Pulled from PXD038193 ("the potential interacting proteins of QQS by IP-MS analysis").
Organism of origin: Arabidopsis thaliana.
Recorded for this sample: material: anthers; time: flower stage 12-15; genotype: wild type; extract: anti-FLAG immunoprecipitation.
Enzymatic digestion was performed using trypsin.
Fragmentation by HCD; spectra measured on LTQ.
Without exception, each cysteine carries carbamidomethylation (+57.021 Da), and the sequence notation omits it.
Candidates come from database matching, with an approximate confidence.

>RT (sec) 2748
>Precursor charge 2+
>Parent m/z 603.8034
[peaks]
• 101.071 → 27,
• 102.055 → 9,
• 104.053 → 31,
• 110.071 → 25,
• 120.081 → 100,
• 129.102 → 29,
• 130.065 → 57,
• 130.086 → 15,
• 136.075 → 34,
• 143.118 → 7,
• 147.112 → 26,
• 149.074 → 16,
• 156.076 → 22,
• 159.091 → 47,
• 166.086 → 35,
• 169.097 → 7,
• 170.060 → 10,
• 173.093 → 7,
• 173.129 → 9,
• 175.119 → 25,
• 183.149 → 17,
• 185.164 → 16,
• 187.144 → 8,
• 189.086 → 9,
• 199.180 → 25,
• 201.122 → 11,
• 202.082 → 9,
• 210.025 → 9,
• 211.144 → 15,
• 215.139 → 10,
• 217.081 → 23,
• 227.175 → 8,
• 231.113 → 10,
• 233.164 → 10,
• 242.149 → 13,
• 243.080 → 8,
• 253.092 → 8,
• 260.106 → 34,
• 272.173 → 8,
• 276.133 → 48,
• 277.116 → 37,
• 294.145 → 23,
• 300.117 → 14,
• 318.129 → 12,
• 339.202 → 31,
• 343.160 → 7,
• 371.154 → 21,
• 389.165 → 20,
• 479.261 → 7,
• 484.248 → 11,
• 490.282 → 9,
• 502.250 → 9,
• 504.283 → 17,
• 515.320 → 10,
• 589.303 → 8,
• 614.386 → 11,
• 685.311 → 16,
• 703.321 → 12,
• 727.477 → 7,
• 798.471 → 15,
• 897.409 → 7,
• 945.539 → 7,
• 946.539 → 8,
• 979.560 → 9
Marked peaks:
| m/z | ion |
|---|---|
| 101.071 | imm. Q |
| 120.081 | imm. F |
| 166.086 | y1 |
| 189.086 | a2 |
| 217.081 | b2 |
| 276.133 | y2-H2O |
| 277.116 | y2-NH3 |
| 294.145 | y2 |
| 300.117 | b3-H2O |
| 318.129 | b3 |
| 339.202 | internal PLQ |
| 371.154 | b4-H2O |
| 389.165 | b4 |
| 502.250 | b5 |
| 504.283 | y4 |
| 685.311 | b7-H2O |
| 703.321 | b7 |
Best candidate: TDTAISNPLQF (prob. 99%)
PTMs: none
Theoretical neutral mass: 1205.5928 Da
Precursor mass error: -0.5 ppm
Matched intensity: 39%
Bond coverage: 7 of 10
From protein: Cysteine proteinase inhibitor 2 (CYS2, Q8L5T9)
Residues: 79-89
Taxon: Arabidopsis thaliana
Termini: one end was not made by the enzyme
Residues the ladder does not order: T1-D2, S6-N7, P8-L9